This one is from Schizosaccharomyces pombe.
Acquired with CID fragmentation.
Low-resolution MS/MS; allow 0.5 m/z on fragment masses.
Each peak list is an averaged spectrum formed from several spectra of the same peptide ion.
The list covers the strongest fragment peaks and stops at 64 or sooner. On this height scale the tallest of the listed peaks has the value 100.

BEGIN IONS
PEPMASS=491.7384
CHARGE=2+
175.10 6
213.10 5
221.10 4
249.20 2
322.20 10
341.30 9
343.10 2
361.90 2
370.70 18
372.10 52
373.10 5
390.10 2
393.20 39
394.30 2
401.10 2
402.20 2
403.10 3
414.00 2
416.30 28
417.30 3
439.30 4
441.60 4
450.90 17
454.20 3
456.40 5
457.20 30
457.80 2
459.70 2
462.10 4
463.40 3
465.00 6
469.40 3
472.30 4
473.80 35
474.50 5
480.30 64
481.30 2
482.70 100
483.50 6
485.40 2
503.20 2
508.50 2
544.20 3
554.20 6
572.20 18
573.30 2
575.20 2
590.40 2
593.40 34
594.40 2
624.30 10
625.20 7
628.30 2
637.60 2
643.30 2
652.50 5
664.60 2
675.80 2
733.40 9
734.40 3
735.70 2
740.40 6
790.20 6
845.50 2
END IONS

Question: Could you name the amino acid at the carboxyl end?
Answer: That is arginine (R).

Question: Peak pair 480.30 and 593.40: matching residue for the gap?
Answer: Between the peaks lies a gap of 113.10, matching leucine or isoleucine (L/I), for which the residue mass is 113.08.

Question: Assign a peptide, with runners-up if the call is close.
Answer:
  ELM[Oxidation]LSAM[Oxidation]R: 99%

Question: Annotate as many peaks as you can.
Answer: 175.10 (y1), 322.20 (y2), 370.70 (y6++), 372.10 (b3-H2O), 373.10 (b3-H2O iso1), 393.20 (y3), 394.30 (y3 iso1), 480.30 (y4), 481.30 (y4 iso1), 482.70 (prec-H2O++), 572.20 (b5-H2O), 573.30 (b5-H2O iso1), 593.40 (y5), 594.40 (y5 iso1), 643.30 (b6-H2O), 740.40 (y6)